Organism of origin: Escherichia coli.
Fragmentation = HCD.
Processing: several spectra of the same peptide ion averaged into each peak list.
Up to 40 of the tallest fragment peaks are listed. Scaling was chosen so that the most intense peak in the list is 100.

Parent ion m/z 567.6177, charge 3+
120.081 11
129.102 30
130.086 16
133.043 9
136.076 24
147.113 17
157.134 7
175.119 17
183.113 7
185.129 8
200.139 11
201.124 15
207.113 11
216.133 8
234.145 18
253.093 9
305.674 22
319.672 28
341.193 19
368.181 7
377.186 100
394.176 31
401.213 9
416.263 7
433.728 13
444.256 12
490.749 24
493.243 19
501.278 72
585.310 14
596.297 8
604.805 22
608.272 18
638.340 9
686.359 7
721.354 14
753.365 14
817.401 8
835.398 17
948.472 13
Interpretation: RSTVGHDLNLDVC[Carbamidomethyl]SK [0.99]
PTMs: carbamidomethylation on C13
Monoisotopic mass: 1699.8312 Da
Share of listed intensity explained: 75%
Bond coverage: 11 of 14
Source protein: Large ribosomal subunit protein bL31 (rpmE, P0A7M9)
Protein positions: 25-39
Residues the ladder does not order: R1-V4
Peaks accounted for: y1-H2O (129.102) | y1-NH3 (130.086) | C(cam) immonium (133.043) | y1 (147.113) | int. TV-H2O (183.113) | int. TV (201.124) | y2-H2O (216.133) | y2 (234.145) | int. HD (253.093) | b6²⁺ (319.672) | b7-H2O²⁺ (368.181) | b7²⁺ (377.186) | y3 (394.176) | a4 (416.263) | b8²⁺ (433.728) | b4 (444.256) | b9²⁺ (490.749) | y4 (493.243) | b5 (501.278) | b11-NH3²⁺ (596.297) | b11²⁺ (604.805) | y5 (608.272) | b6 (638.340) | y6 (721.354) | b7 (753.365) | y7 (835.398)